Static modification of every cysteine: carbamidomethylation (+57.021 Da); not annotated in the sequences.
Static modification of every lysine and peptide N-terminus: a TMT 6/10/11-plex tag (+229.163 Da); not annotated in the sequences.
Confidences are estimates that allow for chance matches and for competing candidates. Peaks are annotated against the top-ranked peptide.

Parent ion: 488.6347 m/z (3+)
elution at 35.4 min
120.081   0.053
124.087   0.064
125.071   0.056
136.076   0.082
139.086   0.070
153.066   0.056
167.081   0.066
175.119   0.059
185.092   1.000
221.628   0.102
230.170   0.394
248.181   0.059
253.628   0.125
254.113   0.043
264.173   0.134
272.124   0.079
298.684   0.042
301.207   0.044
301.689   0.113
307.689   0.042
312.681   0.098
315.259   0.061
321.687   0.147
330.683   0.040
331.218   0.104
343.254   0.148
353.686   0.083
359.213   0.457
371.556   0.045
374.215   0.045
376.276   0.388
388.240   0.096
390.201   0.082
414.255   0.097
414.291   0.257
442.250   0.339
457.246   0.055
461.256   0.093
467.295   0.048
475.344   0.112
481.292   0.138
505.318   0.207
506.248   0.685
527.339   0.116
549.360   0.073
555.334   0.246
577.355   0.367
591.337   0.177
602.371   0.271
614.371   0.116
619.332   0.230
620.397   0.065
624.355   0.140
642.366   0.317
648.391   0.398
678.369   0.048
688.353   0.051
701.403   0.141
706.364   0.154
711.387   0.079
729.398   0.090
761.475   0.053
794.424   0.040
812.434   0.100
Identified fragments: {"376.276": "y1 +K", "505.318": "y2 +E", "602.371": "y3 +P", "301.689": "y3(2+)", "343.254": "b1 +L", "414.291": "b2 +A", "577.355": "b3 +Y", "648.391": "b4 +A", "761.475": "b5 +I", "315.259": "a1", "549.360": "a3", "620.397": "a4", "136.076": "imm(Y)", "230.170": "whole tag"}
Best hit: LAYAITPEK
Assignment confidence: 0.99
Next best: none in contention
PTMs: only the fixed ones; Elemental formula: C63[13C]8H116N12[15N]2O18; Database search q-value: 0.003; Protein match: Sodium-dependent dopamine transporter (Slc6a3, P23977); Location: 590-598; Species: Rattus norvegicus; Order not fixed by the main ion series: none

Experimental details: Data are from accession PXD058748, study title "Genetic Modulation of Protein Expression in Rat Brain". Sample organism: Rattus norvegicus. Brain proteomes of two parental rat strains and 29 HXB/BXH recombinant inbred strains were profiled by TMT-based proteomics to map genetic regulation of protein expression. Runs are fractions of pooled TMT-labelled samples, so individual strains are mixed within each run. Experimental condition: material: whole brain. Protein digestion was performed with trypsin. Acquisition: HCD on Orbitrap Fusion.